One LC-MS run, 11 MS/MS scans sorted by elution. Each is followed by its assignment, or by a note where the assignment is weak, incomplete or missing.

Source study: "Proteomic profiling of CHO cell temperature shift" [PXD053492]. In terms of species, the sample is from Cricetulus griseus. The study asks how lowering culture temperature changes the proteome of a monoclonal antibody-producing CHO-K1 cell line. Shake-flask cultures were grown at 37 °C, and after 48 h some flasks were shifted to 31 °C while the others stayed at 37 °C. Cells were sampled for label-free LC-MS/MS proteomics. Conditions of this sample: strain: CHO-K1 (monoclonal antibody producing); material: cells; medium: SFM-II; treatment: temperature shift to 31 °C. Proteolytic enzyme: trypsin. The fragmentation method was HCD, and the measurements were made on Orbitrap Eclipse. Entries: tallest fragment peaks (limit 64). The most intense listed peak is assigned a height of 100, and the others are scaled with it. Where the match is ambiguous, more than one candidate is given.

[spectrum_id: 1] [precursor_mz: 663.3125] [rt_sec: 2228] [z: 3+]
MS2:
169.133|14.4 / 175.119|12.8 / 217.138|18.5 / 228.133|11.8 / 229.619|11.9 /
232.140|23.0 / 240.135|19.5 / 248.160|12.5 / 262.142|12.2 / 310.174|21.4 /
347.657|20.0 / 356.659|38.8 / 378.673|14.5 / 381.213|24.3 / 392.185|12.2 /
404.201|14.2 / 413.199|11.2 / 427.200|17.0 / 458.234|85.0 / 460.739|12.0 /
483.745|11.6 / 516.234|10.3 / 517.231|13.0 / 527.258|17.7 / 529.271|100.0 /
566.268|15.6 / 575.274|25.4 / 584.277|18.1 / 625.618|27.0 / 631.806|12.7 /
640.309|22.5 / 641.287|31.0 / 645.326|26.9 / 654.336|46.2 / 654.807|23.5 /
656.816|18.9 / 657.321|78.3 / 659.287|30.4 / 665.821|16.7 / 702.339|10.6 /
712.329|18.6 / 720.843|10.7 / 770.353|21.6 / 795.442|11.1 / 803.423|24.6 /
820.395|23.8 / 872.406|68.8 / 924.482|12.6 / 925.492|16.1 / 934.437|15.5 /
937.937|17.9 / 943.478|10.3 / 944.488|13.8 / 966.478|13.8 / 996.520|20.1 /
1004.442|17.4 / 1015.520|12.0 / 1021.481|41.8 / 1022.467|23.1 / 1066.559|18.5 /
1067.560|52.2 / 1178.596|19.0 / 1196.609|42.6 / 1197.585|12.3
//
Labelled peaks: 175.119 = y1; 232.140 = y2; 458.234 = y4; 229.619 = y4²⁺; 529.271 = y5; 657.321 = y6; 820.395 = y7; 934.437 = y8; 1021.481 = y9; 659.287 = b6; 378.673 = b7²⁺; 427.200 = b8²⁺; 966.478 = b9; 483.745 = b9²⁺; 527.258 = b10²⁺; 584.277 = b11²⁺; 640.309 = y6-NH3; 1004.442 = y9-NH3; 641.287 = b6-H2O; 575.274 = b11-H2O²⁺; 720.843 = b13-H2O²⁺
Assignment: EGPHHTPPISNYQAPEGR isolated at M+1
Probability correct: 90%
Modifications: none
Molecular formula: C86H127N27O28
Measured neutral mass: 1986.916 Da (M+1 peak)

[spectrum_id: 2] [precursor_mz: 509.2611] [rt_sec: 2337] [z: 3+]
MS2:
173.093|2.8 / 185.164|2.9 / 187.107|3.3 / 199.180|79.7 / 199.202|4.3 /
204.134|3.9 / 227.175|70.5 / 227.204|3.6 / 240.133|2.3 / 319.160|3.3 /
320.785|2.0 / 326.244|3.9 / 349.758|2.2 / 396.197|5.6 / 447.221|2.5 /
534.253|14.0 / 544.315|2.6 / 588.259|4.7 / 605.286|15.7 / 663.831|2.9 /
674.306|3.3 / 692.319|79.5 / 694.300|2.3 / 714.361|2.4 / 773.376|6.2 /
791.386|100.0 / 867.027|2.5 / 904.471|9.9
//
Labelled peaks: nothing assigned
Assignment: unknown
Measured neutral mass: 1524.761 Da

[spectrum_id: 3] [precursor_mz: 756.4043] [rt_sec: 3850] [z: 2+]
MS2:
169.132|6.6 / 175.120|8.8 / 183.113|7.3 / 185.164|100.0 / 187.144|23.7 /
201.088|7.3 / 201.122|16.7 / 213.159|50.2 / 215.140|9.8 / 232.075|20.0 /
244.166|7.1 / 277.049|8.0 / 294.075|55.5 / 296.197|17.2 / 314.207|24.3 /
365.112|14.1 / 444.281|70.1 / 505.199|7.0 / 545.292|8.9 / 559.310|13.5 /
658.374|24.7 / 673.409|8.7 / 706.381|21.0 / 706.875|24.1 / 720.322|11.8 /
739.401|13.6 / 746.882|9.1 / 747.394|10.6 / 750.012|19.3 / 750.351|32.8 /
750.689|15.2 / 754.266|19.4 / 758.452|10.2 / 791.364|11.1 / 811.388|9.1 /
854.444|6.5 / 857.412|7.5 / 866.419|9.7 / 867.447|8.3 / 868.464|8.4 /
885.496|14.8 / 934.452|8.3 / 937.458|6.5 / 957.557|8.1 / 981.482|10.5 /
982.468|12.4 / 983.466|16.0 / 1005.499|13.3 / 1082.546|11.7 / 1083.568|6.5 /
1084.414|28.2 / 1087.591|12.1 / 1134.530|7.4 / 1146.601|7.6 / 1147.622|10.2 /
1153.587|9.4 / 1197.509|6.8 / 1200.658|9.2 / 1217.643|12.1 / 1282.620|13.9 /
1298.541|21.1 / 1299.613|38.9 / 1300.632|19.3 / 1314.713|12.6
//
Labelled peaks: 444.281 = y4; 559.310 = y5; 658.374 = y6; 885.496 = y8; 706.875 = y13²⁺; 213.159 = b2; 854.444 = b8; 868.464 = y8-NH3; 1282.620 = y12-NH3; 185.164 = a2; 747.394 = p-H2O²⁺
Assignment: VLN(deam)GNQQVVDPSLK
Probability correct: 50%
Other contenders: VLNGN(deam)QQVVDPSLK (20%); VLNGNQ(deam)QVVDPSLK (10%); something else (20%)
The doubt is over which residue is modified.
Measured neutral mass: 1510.794 Da

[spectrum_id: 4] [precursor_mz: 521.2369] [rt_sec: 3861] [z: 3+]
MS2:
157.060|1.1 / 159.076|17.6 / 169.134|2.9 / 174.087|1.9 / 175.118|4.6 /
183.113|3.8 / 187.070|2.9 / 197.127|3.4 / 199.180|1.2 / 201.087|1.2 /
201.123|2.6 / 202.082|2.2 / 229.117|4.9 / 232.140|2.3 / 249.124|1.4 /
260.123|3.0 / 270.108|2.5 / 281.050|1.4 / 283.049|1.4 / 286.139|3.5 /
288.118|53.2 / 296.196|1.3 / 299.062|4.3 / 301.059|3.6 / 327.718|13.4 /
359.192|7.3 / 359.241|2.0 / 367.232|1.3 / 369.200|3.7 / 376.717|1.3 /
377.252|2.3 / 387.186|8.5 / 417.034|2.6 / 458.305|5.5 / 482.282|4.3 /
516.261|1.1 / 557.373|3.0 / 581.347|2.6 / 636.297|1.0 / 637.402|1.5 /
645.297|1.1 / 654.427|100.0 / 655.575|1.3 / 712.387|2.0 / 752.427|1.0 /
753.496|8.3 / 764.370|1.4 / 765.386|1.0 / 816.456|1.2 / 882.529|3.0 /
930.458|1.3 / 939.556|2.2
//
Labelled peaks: 175.118 = y1; 232.140 = y2; 369.200 = y3; 482.282 = y4; 581.347 = y5; 712.387 = y6; 930.458 = y7; 516.261 = y8²⁺; 645.297 = y10²⁺; 202.082 = b2; 636.297 = y10-H2O²⁺; 174.087 = a2
Assignment: NSAEETW(diox)MVIHGR
Probability correct: 35%
Other contenders: something else (65%)
Measured neutral mass: 1560.689 Da

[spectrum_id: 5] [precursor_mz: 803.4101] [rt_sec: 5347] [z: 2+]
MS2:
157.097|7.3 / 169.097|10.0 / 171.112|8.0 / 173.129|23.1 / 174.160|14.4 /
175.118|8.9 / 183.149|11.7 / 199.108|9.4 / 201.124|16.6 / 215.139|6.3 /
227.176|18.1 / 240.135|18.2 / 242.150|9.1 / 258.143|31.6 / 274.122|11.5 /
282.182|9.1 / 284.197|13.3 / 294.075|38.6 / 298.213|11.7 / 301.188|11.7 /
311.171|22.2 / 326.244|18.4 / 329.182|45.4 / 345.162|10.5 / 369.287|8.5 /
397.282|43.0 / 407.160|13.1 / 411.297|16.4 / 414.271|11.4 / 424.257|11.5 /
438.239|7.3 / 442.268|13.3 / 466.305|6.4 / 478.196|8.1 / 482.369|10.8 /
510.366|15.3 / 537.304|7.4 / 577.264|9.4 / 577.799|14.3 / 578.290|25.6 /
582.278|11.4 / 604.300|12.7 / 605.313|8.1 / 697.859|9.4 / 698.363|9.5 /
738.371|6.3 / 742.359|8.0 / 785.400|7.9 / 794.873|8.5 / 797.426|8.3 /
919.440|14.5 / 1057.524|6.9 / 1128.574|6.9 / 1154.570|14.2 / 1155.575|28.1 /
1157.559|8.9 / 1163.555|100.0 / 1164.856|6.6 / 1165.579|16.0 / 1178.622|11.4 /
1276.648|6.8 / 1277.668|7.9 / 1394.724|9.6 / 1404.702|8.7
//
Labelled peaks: 604.300 = y6; 919.440 = y9; 1163.555 = y11; 582.278 = y11²⁺; 1276.648 = y12; 1404.702 = y14; 201.124 = b2; 258.143 = b3; 329.182 = b4; 442.268 = b5; 240.135 = b3-H2O; 311.171 = b4-H2O; 424.257 = b5-H2O; 173.129 = a2; 301.188 = a4; 414.271 = a5; 242.150 = internal LGA; 282.182 = internal ALP
Assignment: SLGALPFSVESGSPEK isolated at M+1
Probability correct: 90%
Modifications: none
Molecular formula: C71H113N17O25
Measured neutral mass: 1604.806 Da (M+1 peak)

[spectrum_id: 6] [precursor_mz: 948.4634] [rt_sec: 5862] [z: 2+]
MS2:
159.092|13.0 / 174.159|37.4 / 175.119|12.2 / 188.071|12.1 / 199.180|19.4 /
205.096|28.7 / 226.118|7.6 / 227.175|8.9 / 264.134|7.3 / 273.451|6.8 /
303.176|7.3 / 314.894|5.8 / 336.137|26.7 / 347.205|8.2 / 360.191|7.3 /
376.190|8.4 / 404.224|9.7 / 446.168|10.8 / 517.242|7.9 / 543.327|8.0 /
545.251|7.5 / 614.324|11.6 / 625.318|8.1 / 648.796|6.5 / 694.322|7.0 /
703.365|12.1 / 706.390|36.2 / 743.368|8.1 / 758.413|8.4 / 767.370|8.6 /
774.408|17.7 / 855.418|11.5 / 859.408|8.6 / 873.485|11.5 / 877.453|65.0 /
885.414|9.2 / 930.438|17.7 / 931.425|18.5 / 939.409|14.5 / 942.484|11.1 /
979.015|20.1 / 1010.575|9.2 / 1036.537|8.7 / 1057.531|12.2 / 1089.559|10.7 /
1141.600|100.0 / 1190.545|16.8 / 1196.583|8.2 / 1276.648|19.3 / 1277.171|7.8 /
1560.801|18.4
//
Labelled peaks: 205.096 = y1; 336.137 = y2; 1190.545 = y10; 347.205 = b3; 543.327 = b5; 706.390 = b6; 1560.801 = b14; 360.191 = internal PVY; 159.092 = immonium W
Assignment: FAKPVYPGQTLQTEMW
Probability correct: 90%
Modifications: none
Molecular formula: C89H130N20O24S
Measured neutral mass: 1894.912 Da
Specificity: one end was not made by the enzyme

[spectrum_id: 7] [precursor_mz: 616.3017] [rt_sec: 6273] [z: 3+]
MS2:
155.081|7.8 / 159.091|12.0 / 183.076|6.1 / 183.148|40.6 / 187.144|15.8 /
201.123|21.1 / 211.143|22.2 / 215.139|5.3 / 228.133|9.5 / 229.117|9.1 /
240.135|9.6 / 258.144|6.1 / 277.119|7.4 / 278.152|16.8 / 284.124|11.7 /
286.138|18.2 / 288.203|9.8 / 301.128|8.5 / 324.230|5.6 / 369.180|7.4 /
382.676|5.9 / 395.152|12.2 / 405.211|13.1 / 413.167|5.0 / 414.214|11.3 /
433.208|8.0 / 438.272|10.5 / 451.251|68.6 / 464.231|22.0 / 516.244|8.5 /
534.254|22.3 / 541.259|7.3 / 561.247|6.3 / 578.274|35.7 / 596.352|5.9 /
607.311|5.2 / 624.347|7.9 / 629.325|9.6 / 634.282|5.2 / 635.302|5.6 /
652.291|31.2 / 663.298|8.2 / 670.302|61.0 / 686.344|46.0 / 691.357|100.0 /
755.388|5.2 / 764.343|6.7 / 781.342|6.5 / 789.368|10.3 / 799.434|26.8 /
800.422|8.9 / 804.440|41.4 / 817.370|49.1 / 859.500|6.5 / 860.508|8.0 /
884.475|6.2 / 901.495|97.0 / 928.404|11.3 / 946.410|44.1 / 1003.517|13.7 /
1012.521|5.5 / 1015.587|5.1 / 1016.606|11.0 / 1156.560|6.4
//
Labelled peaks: 278.152 = y2; 464.231 = y3; 578.274 = y4; 691.357 = y5; 804.440 = y6; 901.495 = y7; 451.251 = y7²⁺; 284.124 = b3; 413.167 = b4; 541.259 = b5; 670.302 = b6; 817.370 = b7; 946.410 = b8; 561.247 = y4-NH3; 884.475 = y7-NH3; 1012.521 = y8-H2O; 183.076 = b2-H2O; 395.152 = b4-H2O; 652.291 = b6-H2O; 928.404 = b8-H2O; 155.081 = internal AT(-h2o); 183.148 = internal PL-CO; 211.143 = internal PL; 228.133 = internal LN; 240.135 = internal EK-H2O; 258.144 = internal EK; 277.119 = internal EF; 301.128 = internal NW; 324.230 = internal PLL; 405.211 = internal KEF; 414.214 = internal LNW; 438.272 = internal PLLN; 534.254 = internal EKEF; 624.347 = internal PLLNW; 755.388 = internal PLLNWM; 159.091 = immonium W
Assignment: EAT(-h2o)EKEFEPLLNWMK
Probability correct: 40%
Other contenders: EATE(-h2o)KEFEPLLNWMK (20%); E(-h2o)ATEKEFEPLLNWMK (15%); EATEKE(-h2o)FEPLLNWMK (10%)
The doubt is over which residue is modified.
Measured neutral mass: 1845.883 Da

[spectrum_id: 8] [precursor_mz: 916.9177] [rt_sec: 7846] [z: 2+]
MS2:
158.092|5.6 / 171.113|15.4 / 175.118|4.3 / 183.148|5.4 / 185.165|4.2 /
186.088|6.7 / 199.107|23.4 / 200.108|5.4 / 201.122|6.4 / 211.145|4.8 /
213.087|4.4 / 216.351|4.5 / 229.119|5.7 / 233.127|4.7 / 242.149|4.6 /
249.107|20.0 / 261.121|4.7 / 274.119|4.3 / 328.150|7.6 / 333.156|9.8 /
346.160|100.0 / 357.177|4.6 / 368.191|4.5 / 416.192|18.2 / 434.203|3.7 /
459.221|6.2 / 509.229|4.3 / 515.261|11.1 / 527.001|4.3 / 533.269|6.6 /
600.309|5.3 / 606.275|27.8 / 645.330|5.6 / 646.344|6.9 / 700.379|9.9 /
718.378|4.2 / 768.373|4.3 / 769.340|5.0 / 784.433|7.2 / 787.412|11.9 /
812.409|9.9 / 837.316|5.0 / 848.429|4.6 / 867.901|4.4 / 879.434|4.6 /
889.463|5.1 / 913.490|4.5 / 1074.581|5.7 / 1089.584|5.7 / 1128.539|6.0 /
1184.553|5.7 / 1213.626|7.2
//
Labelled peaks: 249.107 = y2; 346.160 = y3; 509.229 = y4; 606.275 = y5; 769.340 = y6; 186.088 = b2; 333.156 = b3; 434.203 = b4; 533.269 = b5; 646.344 = b6; 848.429 = b8; 328.150 = y3-H2O; 416.192 = b4-H2O; 515.261 = b5-H2O; 158.092 = a2; 171.113 = internal PT-CO; 199.107 = internal PT; 201.122 = internal TV; 233.127 = internal YP-CO; 261.121 = internal YP; 459.221 = internal PYPT
Assignment: NAFTVLAMTDYPYPTE
Probability correct: 99%
Modifications: none
Molecular formula: C84H121N17O27S
Measured neutral mass: 1831.821 Da
Specificity: one end was not made by the enzyme

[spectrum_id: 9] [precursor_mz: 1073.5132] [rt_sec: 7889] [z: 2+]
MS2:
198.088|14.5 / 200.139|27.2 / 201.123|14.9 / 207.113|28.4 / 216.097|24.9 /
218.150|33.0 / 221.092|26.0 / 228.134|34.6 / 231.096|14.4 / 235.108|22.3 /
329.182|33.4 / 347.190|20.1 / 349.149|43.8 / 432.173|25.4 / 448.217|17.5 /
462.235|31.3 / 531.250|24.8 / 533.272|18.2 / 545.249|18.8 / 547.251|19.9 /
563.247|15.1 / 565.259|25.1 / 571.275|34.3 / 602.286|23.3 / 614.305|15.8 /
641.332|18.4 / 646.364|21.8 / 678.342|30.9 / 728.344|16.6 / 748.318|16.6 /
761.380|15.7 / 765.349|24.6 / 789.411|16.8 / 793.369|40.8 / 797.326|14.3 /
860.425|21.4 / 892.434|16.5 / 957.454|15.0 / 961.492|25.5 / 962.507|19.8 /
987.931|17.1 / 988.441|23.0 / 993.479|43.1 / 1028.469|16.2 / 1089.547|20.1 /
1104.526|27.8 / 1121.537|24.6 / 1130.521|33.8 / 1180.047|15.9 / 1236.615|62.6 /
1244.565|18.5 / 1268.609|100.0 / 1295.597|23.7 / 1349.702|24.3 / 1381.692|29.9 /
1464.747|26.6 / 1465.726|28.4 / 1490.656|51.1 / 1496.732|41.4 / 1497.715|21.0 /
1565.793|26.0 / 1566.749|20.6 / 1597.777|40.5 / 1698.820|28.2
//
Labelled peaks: 218.150 = y2; 347.190 = y3; 565.259 = y4; 678.342 = y5; 793.369 = y6; 892.434 = y7; 993.479 = y8; 1121.537 = y9; 1268.609 = y10; 1381.692 = y11; 1496.732 = y12; 1597.777 = y13; 1698.820 = y14; 221.092 = b2; 448.217 = b4; 765.349 = b7; 200.139 = y2-H2O; 201.123 = y2-NH3; 329.182 = y3-H2O; 547.251 = y4-H2O; 1104.526 = y9-NH3; 531.250 = b5-H2O; 748.318 = b7-NH3; 860.425 = b8-H2O; 198.088 = internal NT-H2O; 216.097 = internal NT; 228.134 = internal IN; 432.173 = internal NTTD
Assignment: YGINTTDIFQTVDLW(diox)EAK
Probability correct: 90%
Modifications: dioxidation on W15
Molecular formula: C97H144N22O33
Measured neutral mass: 2145.012 Da

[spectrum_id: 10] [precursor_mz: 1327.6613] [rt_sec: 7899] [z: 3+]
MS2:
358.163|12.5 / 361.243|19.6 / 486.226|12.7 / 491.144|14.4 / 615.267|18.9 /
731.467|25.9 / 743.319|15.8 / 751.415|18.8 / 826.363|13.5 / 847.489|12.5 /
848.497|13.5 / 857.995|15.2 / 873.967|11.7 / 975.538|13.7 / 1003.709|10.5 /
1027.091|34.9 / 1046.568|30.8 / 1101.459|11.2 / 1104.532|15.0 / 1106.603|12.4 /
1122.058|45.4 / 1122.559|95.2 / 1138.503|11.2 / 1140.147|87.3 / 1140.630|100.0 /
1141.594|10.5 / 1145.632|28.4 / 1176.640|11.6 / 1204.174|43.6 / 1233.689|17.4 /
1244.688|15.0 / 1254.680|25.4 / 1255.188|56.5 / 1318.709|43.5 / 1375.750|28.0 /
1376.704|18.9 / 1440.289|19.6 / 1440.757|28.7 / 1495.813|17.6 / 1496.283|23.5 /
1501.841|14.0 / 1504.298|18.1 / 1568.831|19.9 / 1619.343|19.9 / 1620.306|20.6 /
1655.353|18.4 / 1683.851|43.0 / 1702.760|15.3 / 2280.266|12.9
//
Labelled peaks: 361.243 = y3; 731.467 = y7; 975.538 = y9; 1046.568 = y10; 1145.632 = y11; 1244.688 = y12; 1501.841 = y14; 751.415 = y14²⁺; 1027.091 = y19²⁺; 1140.147 = y21²⁺; 1204.174 = y23²⁺; 1254.680 = y24²⁺; 1318.709 = y26²⁺; 1375.750 = y27²⁺; 1440.289 = y28²⁺; 1504.298 = y29²⁺; 1568.831 = y30²⁺; 1619.343 = y31²⁺; 358.163 = b3; 486.226 = b4; 615.267 = b5; 743.319 = b7; 1101.459 = b10; 848.497 = y16-H2O²⁺; 826.363 = b8-H2O; 1255.188 = y24²⁺ isotope
Assignment: VEEQEGATEQENGATGAPEPLEVIKEVVAEDGTVITIK isolated at M+1
Probability correct: 90%
Other contenders: VEEQEGATEQEN(deam)GATGAPEPLEVIKEVVAEDGTVITIK (10%)
Either deamidation, or the instrument picked a heavier isotope.
Modifications: none
Molecular formula: C170H279N43O66
Measured neutral mass: 3979.962 Da (M+1 peak)

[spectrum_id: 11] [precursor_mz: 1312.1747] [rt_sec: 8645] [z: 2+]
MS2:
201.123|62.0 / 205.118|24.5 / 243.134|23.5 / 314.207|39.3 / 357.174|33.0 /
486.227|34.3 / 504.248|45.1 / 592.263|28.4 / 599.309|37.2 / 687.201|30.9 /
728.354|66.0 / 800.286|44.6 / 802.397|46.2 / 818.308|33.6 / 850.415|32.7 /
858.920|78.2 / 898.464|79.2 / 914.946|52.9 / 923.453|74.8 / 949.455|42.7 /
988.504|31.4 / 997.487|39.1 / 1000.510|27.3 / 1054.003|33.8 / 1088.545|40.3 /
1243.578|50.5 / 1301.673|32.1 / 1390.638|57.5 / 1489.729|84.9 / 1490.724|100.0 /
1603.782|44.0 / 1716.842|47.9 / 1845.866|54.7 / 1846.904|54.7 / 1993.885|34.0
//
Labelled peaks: 205.118 = y2; 486.227 = b5; 599.309 = b6; 728.354 = b7; 898.464 = b9; 1243.578 = b12; 1390.638 = b13; 1489.729 = b14; 1603.782 = b15; 802.397 = b15²⁺; 1716.842 = b16; 858.920 = b16²⁺; 1845.866 = b17; 923.453 = b17²⁺; 850.415 = b16-NH3²⁺; 914.946 = b17-NH3²⁺; 1088.545 = b20-NH3²⁺; 201.123 = internal LS; 243.134 = internal IE; 314.207 = internal LSL; 357.174 = internal NLE; 504.248 = internal NLEF; 1490.724 = b14 isotope
Assignment: ANDGKIEGLTDEFVNLEFLSLISV
Probability correct: 90%
Modifications: none
Molecular formula: C118H187N27O40
Measured neutral mass: 2622.335 Da
Specificity: one end was not made by the enzyme